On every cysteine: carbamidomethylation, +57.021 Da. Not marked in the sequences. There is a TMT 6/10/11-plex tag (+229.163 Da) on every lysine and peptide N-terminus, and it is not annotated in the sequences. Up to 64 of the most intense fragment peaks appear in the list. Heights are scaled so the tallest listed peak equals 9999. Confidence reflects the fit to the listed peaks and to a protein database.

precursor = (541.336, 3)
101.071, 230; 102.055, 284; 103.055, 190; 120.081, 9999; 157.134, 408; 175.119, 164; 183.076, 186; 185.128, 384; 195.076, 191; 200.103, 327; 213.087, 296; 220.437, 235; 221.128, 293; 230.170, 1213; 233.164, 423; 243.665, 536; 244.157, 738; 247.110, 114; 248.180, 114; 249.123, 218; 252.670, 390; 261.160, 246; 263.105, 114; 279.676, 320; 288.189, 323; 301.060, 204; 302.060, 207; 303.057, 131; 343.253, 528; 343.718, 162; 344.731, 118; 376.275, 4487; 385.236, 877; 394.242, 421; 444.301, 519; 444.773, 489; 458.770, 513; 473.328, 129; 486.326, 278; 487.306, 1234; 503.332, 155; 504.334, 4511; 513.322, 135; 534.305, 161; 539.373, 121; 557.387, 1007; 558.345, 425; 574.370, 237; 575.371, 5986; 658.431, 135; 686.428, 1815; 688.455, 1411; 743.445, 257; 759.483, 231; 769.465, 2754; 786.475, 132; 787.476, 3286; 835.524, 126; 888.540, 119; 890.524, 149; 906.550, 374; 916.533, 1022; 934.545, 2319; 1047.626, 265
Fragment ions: 376.275: y1; 504.334: y2; 252.670: y2++; 575.371: y3; 288.189: y3++; 688.455: y4; 344.731: y4++; 835.524: y5; 343.253: b1; 444.301: b2; 557.387: b3; 686.428: b4; 787.476: b5; 934.545: b6; 1047.626: b7; 486.326: y2-H2O; 487.306: y2-NH3; 244.157: y2-NH3++; 558.345: y3-NH3; 279.676: y3-NH3++; 539.373: b3-H2O; 769.465: b5-H2O; 916.533: b6-H2O; 658.431: a4; 759.483: a5; 906.550: a6; 157.134: int. LA-CO; 185.128: int. LA; 200.103: int. AQ; 221.128: int. TF-CO; 233.164: int. FL-CO; 249.123: int. TF; 261.160: int. FL; 101.071: imm. Q; 102.055: imm. E; 120.081: imm. F; 230.170: tag ion
Top candidate: ITLETFLAQK 0.99
PTMs: only the fixed ones
Elemental formula: C70[13C]8H130N14[15N]2O20
Calculated monoisotopic mass: 1620.9856 Da
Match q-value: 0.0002
Species: Oceanidesulfovibrio marinus
Neutral mass: 1620.986 Da

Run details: Organism(s): Oceanidesulfovibrio marinus. The protease here was trypsin. Instrument: Q Exactive Plus, HCD.